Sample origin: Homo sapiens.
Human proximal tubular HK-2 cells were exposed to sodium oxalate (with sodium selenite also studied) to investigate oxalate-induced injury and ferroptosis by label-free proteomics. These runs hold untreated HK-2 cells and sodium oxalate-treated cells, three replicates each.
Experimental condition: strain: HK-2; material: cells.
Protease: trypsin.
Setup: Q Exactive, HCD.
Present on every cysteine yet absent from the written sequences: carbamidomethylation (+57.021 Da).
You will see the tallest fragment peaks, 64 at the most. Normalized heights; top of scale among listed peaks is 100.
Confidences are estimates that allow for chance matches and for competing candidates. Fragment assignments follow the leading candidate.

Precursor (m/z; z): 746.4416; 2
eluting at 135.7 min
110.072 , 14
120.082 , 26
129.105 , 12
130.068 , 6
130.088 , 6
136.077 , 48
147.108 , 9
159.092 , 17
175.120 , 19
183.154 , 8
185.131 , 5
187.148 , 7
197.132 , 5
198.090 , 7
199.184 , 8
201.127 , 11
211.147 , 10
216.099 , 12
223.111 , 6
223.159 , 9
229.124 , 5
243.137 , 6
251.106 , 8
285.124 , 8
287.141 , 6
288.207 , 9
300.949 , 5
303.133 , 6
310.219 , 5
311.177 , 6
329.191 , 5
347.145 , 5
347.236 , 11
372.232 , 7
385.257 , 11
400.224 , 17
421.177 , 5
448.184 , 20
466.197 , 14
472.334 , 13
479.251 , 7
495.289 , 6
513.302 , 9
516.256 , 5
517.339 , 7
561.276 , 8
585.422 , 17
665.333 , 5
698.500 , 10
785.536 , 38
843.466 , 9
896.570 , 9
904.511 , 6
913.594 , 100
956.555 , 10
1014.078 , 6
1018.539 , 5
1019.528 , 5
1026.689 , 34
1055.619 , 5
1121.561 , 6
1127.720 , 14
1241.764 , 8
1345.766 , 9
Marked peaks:
175.120: y1
288.207: y2
472.334: y4
585.422: y5
698.500: y6
785.536: y7
913.594: y8
1026.689: y9
1127.720: y10
1241.764: y11
251.106: b2
466.197: b4
896.570: y8-NH3
347.145: b3-H2O
448.184: b4-H2O
561.276: b5-H2O
223.111: a2
185.131: internal IA
198.090: internal NT-H2O
201.127: internal SI
216.099: internal NT
285.124: internal SNT-H2O
303.133: internal SNT
136.077: immonium Y
Top hit: YSNTIQSIIAIIR
Est. probability: 0.99
Not ruled out: nothing close
Modified residues: none
Formula: C67H114N18O20
Theoretical neutral mass: 1490.8457 Da
Share of listed intensity explained: 57%
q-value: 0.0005
Neutral mass: 1490.869 Da
Order not fixed by the main ion series: Y1-S2, A10-I11